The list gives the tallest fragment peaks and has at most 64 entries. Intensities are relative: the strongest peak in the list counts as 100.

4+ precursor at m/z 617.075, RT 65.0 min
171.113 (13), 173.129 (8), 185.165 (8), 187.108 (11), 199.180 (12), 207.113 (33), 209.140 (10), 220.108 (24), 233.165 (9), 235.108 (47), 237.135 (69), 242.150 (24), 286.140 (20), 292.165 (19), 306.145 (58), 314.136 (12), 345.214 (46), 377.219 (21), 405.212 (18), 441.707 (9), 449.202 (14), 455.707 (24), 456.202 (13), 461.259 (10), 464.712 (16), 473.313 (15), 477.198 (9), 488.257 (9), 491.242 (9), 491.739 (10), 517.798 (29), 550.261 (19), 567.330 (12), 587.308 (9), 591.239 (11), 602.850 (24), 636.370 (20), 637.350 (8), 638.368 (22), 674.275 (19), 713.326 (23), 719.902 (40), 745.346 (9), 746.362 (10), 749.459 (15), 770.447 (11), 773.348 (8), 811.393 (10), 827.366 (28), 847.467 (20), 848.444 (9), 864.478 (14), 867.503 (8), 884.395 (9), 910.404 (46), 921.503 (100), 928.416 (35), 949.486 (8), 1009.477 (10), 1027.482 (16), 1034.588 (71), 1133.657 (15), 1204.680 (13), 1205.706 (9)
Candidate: VHPTDYNTVYAAVLGDIYKPTK
Match confidence: 99%
Mods: none
Molecular formula: C114H173N27O34
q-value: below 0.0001
Neutral mass: 2464.271 Da
Residues whose order the peaks leave open: V1-H2, P3-D5, P20-K22
Peak annotations:
int AV: 171.113
int YA-CO: 207.113
a(2): 209.140
int YA: 235.108
b(2): 237.135
int AAV: 242.150
int LGD: 286.140
int YK: 292.165
int YAA: 306.145
int PTD: 314.136
y(3): 345.214
int VYAA: 405.212
int GDIY: 449.202
b(8)-H2O++: 455.707
b(8)-NH3++: 456.202
y(8)++: 461.259
b(8)++: 464.712
y(4): 473.313
int PTDY: 477.198
y(9)++: 517.798
b(5): 550.261
y(10)++: 567.330
int PTDYN: 591.239
y(11)++: 602.850
y(5): 636.370
y(12)++: 638.368
b(6): 713.326
y(13)++: 719.902
y(6): 749.459
b(7): 827.366
y(7): 864.478
b(8)-H2O: 910.404
y(8): 921.503
b(8): 928.416
b(9)-H2O: 1009.477
b(9): 1027.482
y(9): 1034.588
y(10): 1133.657

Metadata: Sampled organism(s): Maribacter sp. MAR_2009_72. Sample conditions: strain: MAR_2009_72 (DSM 29384); material: cells; medium: HaHa_100V with 0.3 g/L casamino acids; treatment: galactose; dose: 2 g/L; time: harvest at OD600 0.25. Peptides were produced with trypsin as the protease. The spectra come from Q Exactive HF, and fragmentation was by HCD.